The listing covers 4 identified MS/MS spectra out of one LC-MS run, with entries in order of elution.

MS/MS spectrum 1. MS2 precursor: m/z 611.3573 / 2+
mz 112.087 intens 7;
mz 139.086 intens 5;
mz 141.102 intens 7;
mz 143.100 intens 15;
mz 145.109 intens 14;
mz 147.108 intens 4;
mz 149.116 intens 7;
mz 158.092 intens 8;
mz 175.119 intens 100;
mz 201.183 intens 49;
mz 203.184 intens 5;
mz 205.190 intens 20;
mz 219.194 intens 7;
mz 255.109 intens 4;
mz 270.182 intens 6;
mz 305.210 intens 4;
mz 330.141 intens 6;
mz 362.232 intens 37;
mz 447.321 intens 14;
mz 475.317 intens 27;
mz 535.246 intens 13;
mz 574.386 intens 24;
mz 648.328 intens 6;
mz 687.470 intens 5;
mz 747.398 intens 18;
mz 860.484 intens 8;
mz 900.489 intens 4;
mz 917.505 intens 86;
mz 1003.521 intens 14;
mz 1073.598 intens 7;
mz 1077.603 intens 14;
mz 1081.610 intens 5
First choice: (+304.21)-GIVISTGDR (99%)
Explained intensity: 50%
Cleavages seen: 5 of 8
Source protein: Sodium/potassium-transporting ATPase subunit alpha (A0A3Q1FJ71)
Neutral mass: 1220.700 Da
Matched peaks:
mz 112.087 intens 7 immonium R-NH3;
mz 139.086 intens 5 ?;
mz 141.102 intens 7 ?;
mz 143.100 intens 15 ?;
mz 145.109 intens 14 ?;
mz 147.108 intens 4 ?;
mz 149.116 intens 7 ?;
mz 158.092 intens 8 y1-NH3;
mz 175.119 intens 100 y1;
mz 201.183 intens 49 ?;
mz 203.184 intens 5 ?;
mz 205.190 intens 20 ?;
mz 219.194 intens 7 ?;
mz 255.109 intens 4 ?;
mz 270.182 intens 6 ?;
mz 305.210 intens 4 intact tag;
mz 330.141 intens 6 y3-NH3;
mz 362.232 intens 37 b1;
mz 447.321 intens 14 a2;
mz 475.317 intens 27 b2;
mz 535.246 intens 13 y5;
mz 574.386 intens 24 b3;
mz 648.328 intens 6 y6;
mz 687.470 intens 5 b4;
mz 747.398 intens 18 y7;
mz 860.484 intens 8 y8;
mz 900.489 intens 4 ?;
mz 917.505 intens 86 ?;
mz 1003.521 intens 14 ?;
mz 1073.598 intens 7 ?;
mz 1077.603 intens 14 ?;
mz 1081.610 intens 5 ?

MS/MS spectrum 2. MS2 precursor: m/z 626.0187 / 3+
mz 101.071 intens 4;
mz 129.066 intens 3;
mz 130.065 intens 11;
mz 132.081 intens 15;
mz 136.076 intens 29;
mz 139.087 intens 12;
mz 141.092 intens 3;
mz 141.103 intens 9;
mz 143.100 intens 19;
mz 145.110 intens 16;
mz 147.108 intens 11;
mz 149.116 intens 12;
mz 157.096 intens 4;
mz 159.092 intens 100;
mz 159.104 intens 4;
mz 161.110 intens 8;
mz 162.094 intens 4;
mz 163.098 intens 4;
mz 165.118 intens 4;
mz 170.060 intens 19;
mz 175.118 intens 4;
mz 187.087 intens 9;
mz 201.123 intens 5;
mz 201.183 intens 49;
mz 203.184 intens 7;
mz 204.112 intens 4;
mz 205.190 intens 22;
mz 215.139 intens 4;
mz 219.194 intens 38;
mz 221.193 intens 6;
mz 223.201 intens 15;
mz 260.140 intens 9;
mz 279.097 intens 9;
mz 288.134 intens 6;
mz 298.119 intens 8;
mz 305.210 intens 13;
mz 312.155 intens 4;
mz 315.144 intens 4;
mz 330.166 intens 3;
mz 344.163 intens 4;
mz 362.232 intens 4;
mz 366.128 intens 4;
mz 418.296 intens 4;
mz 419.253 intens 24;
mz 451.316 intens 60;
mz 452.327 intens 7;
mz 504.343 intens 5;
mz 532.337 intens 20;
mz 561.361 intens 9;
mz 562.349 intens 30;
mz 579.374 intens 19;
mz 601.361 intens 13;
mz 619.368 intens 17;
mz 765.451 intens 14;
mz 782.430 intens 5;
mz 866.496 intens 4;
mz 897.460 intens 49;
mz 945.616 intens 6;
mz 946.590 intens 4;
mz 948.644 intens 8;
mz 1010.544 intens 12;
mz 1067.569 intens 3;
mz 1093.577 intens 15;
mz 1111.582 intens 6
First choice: (+304.21)-NLSYDLTWQK(+304.21) (99%)
Explained intensity: 58%
Cleavages seen: 9 of 9
Neutral mass: 1875.034 Da
Matched peaks:
mz 101.071 intens 4 immonium Q;
mz 129.066 intens 3 ?;
mz 130.065 intens 11 ?;
mz 132.081 intens 15 ?;
mz 136.076 intens 29 immonium Y;
mz 139.087 intens 12 ?;
mz 141.092 intens 3 ?;
mz 141.103 intens 9 ?;
mz 143.100 intens 19 ?;
mz 145.110 intens 16 ?;
mz 147.108 intens 11 ?;
mz 149.116 intens 12 ?;
mz 157.096 intens 4 ?;
mz 159.092 intens 100 immonium W;
mz 159.104 intens 4 ?;
mz 161.110 intens 8 ?;
mz 162.094 intens 4 ?;
mz 163.098 intens 4 ?;
mz 165.118 intens 4 ?;
mz 170.060 intens 19 ?;
mz 175.118 intens 4 ?;
mz 187.087 intens 9 ?;
mz 201.123 intens 5 internal LS;
mz 201.183 intens 49 ?;
mz 203.184 intens 7 ?;
mz 204.112 intens 4 ?;
mz 205.190 intens 22 ?;
mz 215.139 intens 4 internal LT;
mz 219.194 intens 38 ?;
mz 221.193 intens 6 ?;
mz 223.201 intens 15 ?;
mz 260.140 intens 9 internal TW-CO;
mz 279.097 intens 9 internal YD;
mz 288.134 intens 6 internal TW;
mz 298.119 intens 8 ?;
mz 305.210 intens 13 intact tag;
mz 312.155 intens 4 internal DLT-H2O;
mz 315.144 intens 4 internal WQ;
mz 330.166 intens 3 internal DLT;
mz 344.163 intens 4 ?;
mz 362.232 intens 4 ?;
mz 366.128 intens 4 internal SYD;
mz 418.296 intens 4 ?;
mz 419.253 intens 24 b1;
mz 451.316 intens 60 y1;
mz 452.327 intens 7 ?;
mz 504.343 intens 5 a2;
mz 532.337 intens 20 b2;
mz 561.361 intens 9 y2-H2O;
mz 562.349 intens 30 y2-NH3;
mz 579.374 intens 19 y2;
mz 601.361 intens 13 b3-H2O;
mz 619.368 intens 17 b3;
mz 765.451 intens 14 y3;
mz 782.430 intens 5 b4;
mz 866.496 intens 4 y4;
mz 897.460 intens 49 b5;
mz 945.616 intens 6 ?;
mz 946.590 intens 4 ?;
mz 948.644 intens 8 ?;
mz 1010.544 intens 12 b6;
mz 1067.569 intens 3 ?;
mz 1093.577 intens 15 b7-H2O;
mz 1111.582 intens 6 b7

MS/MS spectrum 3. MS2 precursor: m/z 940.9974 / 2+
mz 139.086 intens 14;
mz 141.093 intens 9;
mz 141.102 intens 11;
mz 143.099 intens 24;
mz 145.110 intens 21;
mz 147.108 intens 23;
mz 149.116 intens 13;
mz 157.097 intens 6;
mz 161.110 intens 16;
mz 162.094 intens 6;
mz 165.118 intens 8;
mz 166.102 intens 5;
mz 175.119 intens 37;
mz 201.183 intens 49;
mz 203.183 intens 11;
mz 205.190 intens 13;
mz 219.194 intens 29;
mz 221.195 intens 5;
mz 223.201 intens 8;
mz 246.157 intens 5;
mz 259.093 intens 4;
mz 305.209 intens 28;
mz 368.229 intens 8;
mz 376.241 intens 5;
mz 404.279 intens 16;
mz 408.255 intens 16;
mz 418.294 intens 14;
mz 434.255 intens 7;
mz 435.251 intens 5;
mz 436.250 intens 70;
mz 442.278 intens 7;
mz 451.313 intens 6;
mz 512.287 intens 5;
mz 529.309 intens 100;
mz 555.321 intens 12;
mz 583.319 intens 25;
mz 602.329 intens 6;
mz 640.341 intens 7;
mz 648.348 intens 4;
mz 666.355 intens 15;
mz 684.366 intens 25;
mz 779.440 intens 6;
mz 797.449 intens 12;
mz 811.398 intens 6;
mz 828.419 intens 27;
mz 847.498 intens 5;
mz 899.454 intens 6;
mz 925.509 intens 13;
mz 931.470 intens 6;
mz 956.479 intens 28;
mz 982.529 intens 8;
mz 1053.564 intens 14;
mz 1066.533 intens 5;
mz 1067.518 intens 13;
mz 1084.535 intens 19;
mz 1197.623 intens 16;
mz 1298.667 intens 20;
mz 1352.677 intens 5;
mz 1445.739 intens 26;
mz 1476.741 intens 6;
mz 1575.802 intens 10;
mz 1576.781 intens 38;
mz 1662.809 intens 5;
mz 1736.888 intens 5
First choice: (+304.21)-MFTIQGAPSDSGPLR (99%)
Explained intensity: 57%
Cleavages seen: 10 of 14
Source protein: Amphiphysin (A0A3Q1EBN1)
Neutral mass: 1879.980 Da
Matched peaks:
mz 139.086 intens 14 ?;
mz 141.093 intens 9 ?;
mz 141.102 intens 11 ?;
mz 143.099 intens 24 ?;
mz 145.110 intens 21 ?;
mz 147.108 intens 23 ?;
mz 149.116 intens 13 ?;
mz 157.097 intens 6 ?;
mz 161.110 intens 16 ?;
mz 162.094 intens 6 ?;
mz 165.118 intens 8 ?;
mz 166.102 intens 5 ?;
mz 175.119 intens 37 y1;
mz 201.183 intens 49 ?;
mz 203.183 intens 11 ?;
mz 205.190 intens 13 ?;
mz 219.194 intens 29 ?;
mz 221.195 intens 5 ?;
mz 223.201 intens 8 ?;
mz 246.157 intens 5 ?;
mz 259.093 intens 4 ?;
mz 305.209 intens 28 intact tag;
mz 368.229 intens 8 y3-NH3;
mz 376.241 intens 5 ?;
mz 404.279 intens 16 ?;
mz 408.255 intens 16 a1;
mz 418.294 intens 14 ?;
mz 434.255 intens 7 ?;
mz 435.251 intens 5 ?;
mz 436.250 intens 70 b1;
mz 442.278 intens 7 y4;
mz 451.313 intens 6 ?;
mz 512.287 intens 5 y5-NH3;
mz 529.309 intens 100 y5;
mz 555.321 intens 12 a2;
mz 583.319 intens 25 b2;
mz 602.329 intens 6 ?;
mz 640.341 intens 7 ?;
mz 648.348 intens 4 ?;
mz 666.355 intens 15 b3-H2O;
mz 684.366 intens 25 b3;
mz 779.440 intens 6 b4-H2O;
mz 797.449 intens 12 b4;
mz 811.398 intens 6 y8-NH3;
mz 828.419 intens 27 y8;
mz 847.498 intens 5 ?;
mz 899.454 intens 6 y9;
mz 925.509 intens 13 b5;
mz 931.470 intens 6 ?;
mz 956.479 intens 28 y10;
mz 982.529 intens 8 b6;
mz 1053.564 intens 14 b7;
mz 1066.533 intens 5 y11-H2O;
mz 1067.518 intens 13 y11-NH3;
mz 1084.535 intens 19 y11;
mz 1197.623 intens 16 y12;
mz 1298.667 intens 20 y13;
mz 1352.677 intens 5 b10;
mz 1445.739 intens 26 y14;
mz 1476.741 intens 6 ?;
mz 1575.802 intens 10 ?;
mz 1576.781 intens 38 ?;
mz 1662.809 intens 5 ?;
mz 1736.888 intens 5 ?

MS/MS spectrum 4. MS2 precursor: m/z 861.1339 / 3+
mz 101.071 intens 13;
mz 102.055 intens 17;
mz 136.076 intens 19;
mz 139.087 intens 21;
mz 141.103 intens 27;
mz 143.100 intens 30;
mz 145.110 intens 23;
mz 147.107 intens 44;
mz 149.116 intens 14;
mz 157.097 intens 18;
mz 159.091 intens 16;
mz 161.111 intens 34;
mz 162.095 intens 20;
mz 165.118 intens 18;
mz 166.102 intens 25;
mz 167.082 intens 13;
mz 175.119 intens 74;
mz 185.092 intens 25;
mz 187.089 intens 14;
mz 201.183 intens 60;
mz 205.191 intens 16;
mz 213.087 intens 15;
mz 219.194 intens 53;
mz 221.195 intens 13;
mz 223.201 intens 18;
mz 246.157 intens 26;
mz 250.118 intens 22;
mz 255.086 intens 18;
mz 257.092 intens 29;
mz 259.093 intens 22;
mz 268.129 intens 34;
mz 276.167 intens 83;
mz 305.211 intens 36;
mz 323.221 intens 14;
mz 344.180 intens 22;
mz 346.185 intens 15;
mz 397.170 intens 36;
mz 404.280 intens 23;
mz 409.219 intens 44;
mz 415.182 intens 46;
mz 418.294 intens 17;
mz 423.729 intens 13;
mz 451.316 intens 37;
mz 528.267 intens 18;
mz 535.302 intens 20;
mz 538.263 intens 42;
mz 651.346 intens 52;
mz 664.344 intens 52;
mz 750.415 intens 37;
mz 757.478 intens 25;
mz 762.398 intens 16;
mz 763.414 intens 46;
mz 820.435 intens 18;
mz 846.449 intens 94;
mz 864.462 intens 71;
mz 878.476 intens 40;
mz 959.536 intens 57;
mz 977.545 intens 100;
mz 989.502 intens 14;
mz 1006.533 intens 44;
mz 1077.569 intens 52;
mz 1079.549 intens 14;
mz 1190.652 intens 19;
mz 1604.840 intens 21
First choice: (+304.21)-TEEVTIPSTELAQQVIEYAR (90%)
Explained intensity: 55%
Cleavages seen: 15 of 19
Source protein: 26S proteasome non-ATPase regulatory subunit 8 (A0A3Q1GK95)
Neutral mass: 2580.380 Da
Matched peaks:
mz 101.071 intens 13 immonium Q;
mz 102.055 intens 17 immonium E;
mz 136.076 intens 19 immonium Y;
mz 139.087 intens 21 ?;
mz 141.103 intens 27 ?;
mz 143.100 intens 30 ?;
mz 145.110 intens 23 ?;
mz 147.107 intens 44 ?;
mz 149.116 intens 14 ?;
mz 157.097 intens 18 internal PS-CO;
mz 159.091 intens 16 ?;
mz 161.111 intens 34 ?;
mz 162.095 intens 20 ?;
mz 165.118 intens 18 ?;
mz 166.102 intens 25 ?;
mz 167.082 intens 13 internal PS-H2O;
mz 175.119 intens 74 y1;
mz 185.092 intens 25 internal PS;
mz 187.089 intens 14 ?;
mz 201.183 intens 60 ?;
mz 205.191 intens 16 ?;
mz 213.087 intens 15 ?;
mz 219.194 intens 53 ?;
mz 221.195 intens 13 ?;
mz 223.201 intens 18 ?;
mz 246.157 intens 26 y2;
mz 250.118 intens 22 ?;
mz 255.086 intens 18 ?;
mz 257.092 intens 29 ?;
mz 259.093 intens 22 internal EE;
mz 268.129 intens 34 ?;
mz 276.167 intens 83 ?;
mz 305.211 intens 36 intact tag;
mz 323.221 intens 14 ?;
mz 344.180 intens 22 internal TEL;
mz 346.185 intens 15 ?;
mz 397.170 intens 36 ?;
mz 404.280 intens 23 ?;
mz 409.219 intens 44 y3;
mz 415.182 intens 46 internal PSTE;
mz 418.294 intens 17 ?;
mz 423.729 intens 13 ?;
mz 451.316 intens 37 ?;
mz 528.267 intens 18 internal PSTEL;
mz 535.302 intens 20 b2;
mz 538.263 intens 42 y4;
mz 651.346 intens 52 y5;
mz 664.344 intens 52 b3;
mz 750.415 intens 37 y6;
mz 757.478 intens 25 ?;
mz 762.398 intens 16 ?;
mz 763.414 intens 46 b4;
mz 820.435 intens 18 ?;
mz 846.449 intens 94 b5-H2O;
mz 864.462 intens 71 b5;
mz 878.476 intens 40 y7;
mz 959.536 intens 57 ?;
mz 977.545 intens 100 b6;
mz 989.502 intens 14 y8-NH3;
mz 1006.533 intens 44 y8;
mz 1077.569 intens 52 y9;
mz 1079.549 intens 14 y19-H2O++;
mz 1190.652 intens 19 y10;
mz 1604.840 intens 21 y14

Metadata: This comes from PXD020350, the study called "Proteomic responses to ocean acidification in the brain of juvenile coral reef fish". The specimen is from Acanthochromis polyacanthus. Recorded for this sample: material: whole brain; time: juvenile, 5 weeks old; extract: protein, tryptic peptides, SCX fractionated; mixed channels: control and elevated CO2 (short-term, long-term, inter-generational) for sensitive and tolerant parental phenotypes. For digestion, trypsin was used. Instrument | Q Exactive HF.